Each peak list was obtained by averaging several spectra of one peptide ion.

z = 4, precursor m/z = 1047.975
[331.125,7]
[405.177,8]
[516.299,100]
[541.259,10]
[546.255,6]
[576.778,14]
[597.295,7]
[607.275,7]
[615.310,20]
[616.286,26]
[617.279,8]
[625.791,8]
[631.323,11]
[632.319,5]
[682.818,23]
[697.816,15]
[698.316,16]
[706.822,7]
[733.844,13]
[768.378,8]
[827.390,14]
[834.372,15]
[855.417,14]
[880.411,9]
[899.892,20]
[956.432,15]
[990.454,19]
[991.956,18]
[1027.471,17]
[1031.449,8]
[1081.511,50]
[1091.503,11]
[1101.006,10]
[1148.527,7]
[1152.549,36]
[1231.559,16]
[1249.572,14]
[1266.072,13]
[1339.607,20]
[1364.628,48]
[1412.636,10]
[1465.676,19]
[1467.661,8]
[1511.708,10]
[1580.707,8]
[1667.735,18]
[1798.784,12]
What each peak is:
  516.299 y4+
  631.323 y5+
  768.378 y6+
  855.417 y7+
  1081.511 y9+
  541.259 y9++
  1152.549 y10+
  576.778 y10++
  1364.628 y12+
  682.818 y12++
  1465.676 y13+
  1580.707 y14+
  1667.735 y15+
  834.372 y15++
  1798.784 y16+
  899.892 y16++
  956.432 y17++
  991.956 y18++
  1027.471 y19++
  1101.006 y20++
  1266.072 y23++
  1339.607 y24++
  615.310 b6+
  827.390 b8+
  990.454 b9+
  1091.503 b10+
  546.255 b10++
  1148.527 b11+
  1249.572 b12+
  1412.636 b13+
  706.822 b13++
  1511.708 b14+
  880.411 b16++
  597.295 b6-H2O+
  1231.559 b12-H2O+
  616.286 b12-H2O++
  697.816 b13-H2O++
  331.125 internal TND
  405.177 internal DFAA
  632.319 y5+ iso1
  698.316 b13-H2O++ iso1
Proposed peptide: VTGDKNPDYTGTYVFTNDFAALMSDTPDAPESHDPLMR
Est. probability: 0.99
Modified residues: none
Chemical formula: C182H270N46O64S2
Calculated monoisotopic mass: 4187.8728 Da
Matched intensity: 93%
Bond coverage: 25 of 37

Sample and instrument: The sample was sourced from Escherichia coli. Fragmentation technique: HCD.